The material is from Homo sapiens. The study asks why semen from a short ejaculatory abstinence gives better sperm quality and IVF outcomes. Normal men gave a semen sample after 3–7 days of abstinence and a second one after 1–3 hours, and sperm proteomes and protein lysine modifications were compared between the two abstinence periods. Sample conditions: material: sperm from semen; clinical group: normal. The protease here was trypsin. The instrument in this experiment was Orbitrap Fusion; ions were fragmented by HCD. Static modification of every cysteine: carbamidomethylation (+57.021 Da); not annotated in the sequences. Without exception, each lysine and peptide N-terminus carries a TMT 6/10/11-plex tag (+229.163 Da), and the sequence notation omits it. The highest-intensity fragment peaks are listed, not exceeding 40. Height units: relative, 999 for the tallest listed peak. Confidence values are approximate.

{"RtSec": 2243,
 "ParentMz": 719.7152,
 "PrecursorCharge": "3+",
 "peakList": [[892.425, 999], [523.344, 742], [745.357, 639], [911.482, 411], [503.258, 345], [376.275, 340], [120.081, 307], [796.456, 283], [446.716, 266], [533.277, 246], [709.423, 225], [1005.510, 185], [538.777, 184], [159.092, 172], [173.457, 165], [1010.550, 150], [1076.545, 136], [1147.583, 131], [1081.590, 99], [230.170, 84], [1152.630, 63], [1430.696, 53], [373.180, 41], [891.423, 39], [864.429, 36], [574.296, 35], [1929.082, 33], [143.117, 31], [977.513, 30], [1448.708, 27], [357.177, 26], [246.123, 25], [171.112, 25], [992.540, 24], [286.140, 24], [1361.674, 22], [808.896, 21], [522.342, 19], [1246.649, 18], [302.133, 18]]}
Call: TSDPDFLAAVDSWFK - 0.99
Elemental formula: C95[13C]8H151N19[15N]2O29
Monoisotopic mass: 2156.1196 Da
Explained intensity: 83%
Bond coverage: 11 of 14
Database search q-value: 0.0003
Source protein: Beta-galactosidase-1-like protein (GLB1L, Q6UWU2)
Location: 147-161
Protein's organism: Homo sapiens
Precursor neutral mass: 2156.124 Da
Ions assigned:
b6+: 892.425
y2+: 523.344
b5+: 745.357
y5+: 911.482
y1+: 376.275
immonium F: 120.081
y4+: 796.456
b3+: 533.277
y3+: 709.423
b7+: 1005.510
immonium W: 159.092
y6+: 1010.550
b8+: 1076.545
b9+: 1147.583
y7+: 1081.590
tag ion: 230.170
y8+: 1152.630
b12-H2O+: 1430.696
a6+: 864.429
AV-CO internal: 143.117
a7+: 977.513
b12+: 1448.708
AAVD internal: 357.177
AV internal: 171.112
y6-H2O+: 992.540
AVD internal: 286.140
b11+: 1361.674
b10+: 1246.649
VDS internal: 302.133